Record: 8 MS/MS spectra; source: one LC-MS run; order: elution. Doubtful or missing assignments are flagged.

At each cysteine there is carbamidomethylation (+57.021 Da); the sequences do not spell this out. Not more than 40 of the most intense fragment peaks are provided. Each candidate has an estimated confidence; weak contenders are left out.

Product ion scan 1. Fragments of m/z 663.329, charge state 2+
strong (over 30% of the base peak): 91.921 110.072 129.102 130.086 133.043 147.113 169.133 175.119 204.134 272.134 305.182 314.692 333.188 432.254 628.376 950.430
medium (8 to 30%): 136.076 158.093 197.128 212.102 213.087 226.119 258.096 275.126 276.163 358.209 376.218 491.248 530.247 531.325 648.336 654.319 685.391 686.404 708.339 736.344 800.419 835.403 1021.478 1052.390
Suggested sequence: RDW(ox)YVVDATGK 0.70
Fragment assignments:
ion	m/z
y_1-H2O	129.10
y_1-NH3	130.09
imm(Y)	136.08
y_1	147.11
y_2	204.13
b_2	272.13
y_3	305.18
y_4-H2O	358.21
y_4	376.22
y_5	491.25
precursor-H2O^2+	654.32
b_5	736.34
b_6	835.40
b_7	950.43
b_8	1021.48

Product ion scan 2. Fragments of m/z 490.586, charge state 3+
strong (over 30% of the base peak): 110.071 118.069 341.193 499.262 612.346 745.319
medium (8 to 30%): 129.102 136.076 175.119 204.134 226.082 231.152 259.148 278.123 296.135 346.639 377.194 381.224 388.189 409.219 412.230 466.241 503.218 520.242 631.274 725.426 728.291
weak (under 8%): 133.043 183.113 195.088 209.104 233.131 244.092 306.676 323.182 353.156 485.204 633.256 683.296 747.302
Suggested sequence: no peptide assigned

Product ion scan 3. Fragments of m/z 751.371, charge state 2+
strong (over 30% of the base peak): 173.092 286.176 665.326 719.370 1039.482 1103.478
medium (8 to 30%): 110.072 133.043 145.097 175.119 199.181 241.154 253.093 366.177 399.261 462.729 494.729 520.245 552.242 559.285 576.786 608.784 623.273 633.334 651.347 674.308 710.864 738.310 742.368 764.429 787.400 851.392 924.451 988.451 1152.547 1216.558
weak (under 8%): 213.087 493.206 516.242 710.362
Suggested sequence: TALVT(fo)HLDTM(ox)AER 0.90
Fragment assignments:
ion	m/z
imm(H)	110.07
a_2	145.10
b_2	173.09
y_1	175.12
b_3	286.18
internal-VT(fo)H	366.18
y_8-CH4SO^2+	462.73
y_8^2+	494.73
y_5-CH4SO	559.29
y_10-CH4SO^2+	576.79
y_10^2+	608.78
b_6-H2O	633.33
b_6	651.35
y_11^2+	665.33
y_6-CH4SO	674.31
precursor-CH4SO^2+	719.37
y_6	738.31
precursor-H2O^2+	742.37
b_7	764.43
y_7	851.39
y_8-CH4SO	924.45
y_8	988.45
y_10	1216.56

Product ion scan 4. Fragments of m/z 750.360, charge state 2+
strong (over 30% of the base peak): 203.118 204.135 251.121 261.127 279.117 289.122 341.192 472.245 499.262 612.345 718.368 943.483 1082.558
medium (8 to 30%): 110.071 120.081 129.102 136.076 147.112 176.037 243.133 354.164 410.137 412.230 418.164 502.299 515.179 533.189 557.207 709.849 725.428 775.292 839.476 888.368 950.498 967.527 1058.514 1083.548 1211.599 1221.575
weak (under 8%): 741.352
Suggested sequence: (fo)-M(ox)LEDQNLISAHGK 0.90
Fragment assignments:
ion	m/z
imm(H)	110.07
y_1-H2O	129.10
y_1	147.11
b_1	176.04
y_2	204.14
internal-LE	243.13
a_2	261.13
b_2	289.12
y_3	341.19
b_3-CH4SO	354.16
y_4	412.23
b_3	418.16
y_5	499.26
b_4-H2O	515.18
b_4	533.19
y_6	612.35
y_7	725.43
precursor-H2O^2+	741.35
b_6	775.29
y_8	839.48
b_7	888.37
y_9-NH3	950.50
y_9	967.53
y_10	1082.56
y_11	1211.60

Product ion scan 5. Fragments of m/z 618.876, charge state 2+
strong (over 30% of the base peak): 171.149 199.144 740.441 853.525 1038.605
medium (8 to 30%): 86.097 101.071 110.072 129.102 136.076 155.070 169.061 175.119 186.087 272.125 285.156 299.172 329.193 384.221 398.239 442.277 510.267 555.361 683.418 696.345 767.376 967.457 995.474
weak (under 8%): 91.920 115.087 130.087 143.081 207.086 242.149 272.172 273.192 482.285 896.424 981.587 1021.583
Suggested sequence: unassigned

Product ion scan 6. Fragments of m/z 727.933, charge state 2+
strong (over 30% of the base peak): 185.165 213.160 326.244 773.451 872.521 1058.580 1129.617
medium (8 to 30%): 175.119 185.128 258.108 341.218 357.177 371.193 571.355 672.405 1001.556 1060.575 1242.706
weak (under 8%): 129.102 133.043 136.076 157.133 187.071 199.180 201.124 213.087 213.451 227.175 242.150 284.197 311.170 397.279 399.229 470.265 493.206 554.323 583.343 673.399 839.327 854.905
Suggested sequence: unidentified

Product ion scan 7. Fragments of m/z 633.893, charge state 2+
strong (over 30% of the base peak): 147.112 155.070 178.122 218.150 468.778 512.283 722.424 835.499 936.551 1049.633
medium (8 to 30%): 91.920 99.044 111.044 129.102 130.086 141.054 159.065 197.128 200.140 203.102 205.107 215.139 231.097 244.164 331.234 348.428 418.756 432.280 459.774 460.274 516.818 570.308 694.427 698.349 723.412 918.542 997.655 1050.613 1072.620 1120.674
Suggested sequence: (fo)-RVVEPLITLAK 0.50
Fragment assignments:
ion	m/z
y_1-H2O	129.10
y_1-NH3	130.09
y_1	147.11
internal-IT-H2O	197.13
y_2-H2O	200.14
internal-IT	215.14
y_2	218.15
y_3	331.23
y_4	432.28
b_8-H2O^2+	459.77
b_8-H2O^2+ isotope	460.27
b_8^2+	468.78
b_4	512.28
a_6	694.43
b_6	722.42
b_7	835.50
b_8-H2O	918.54
b_8	936.55
b_9	1049.63
b_10	1120.67

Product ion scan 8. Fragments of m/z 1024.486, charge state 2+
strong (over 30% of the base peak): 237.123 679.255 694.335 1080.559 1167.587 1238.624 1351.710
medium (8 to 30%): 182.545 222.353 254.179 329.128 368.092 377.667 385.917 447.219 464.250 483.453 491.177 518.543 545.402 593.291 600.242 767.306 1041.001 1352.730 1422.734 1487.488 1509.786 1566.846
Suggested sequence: TYGCGSAIASSSLVTEW(diox)VK 0.90
Fragment assignments:
ion	m/z
a_2	237.12
y_3-NH3	447.22
y_3	464.25
y_4	593.29
b_7-H2O	679.26
y_5	694.34
y_9	1080.56
y_10	1167.59
y_11	1238.62
y_12	1351.71
y_13	1422.73
y_14	1509.79

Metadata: The protein sample was treated with trypsin for digestion. Fragmentation: HCD; instrument: Q Exactive.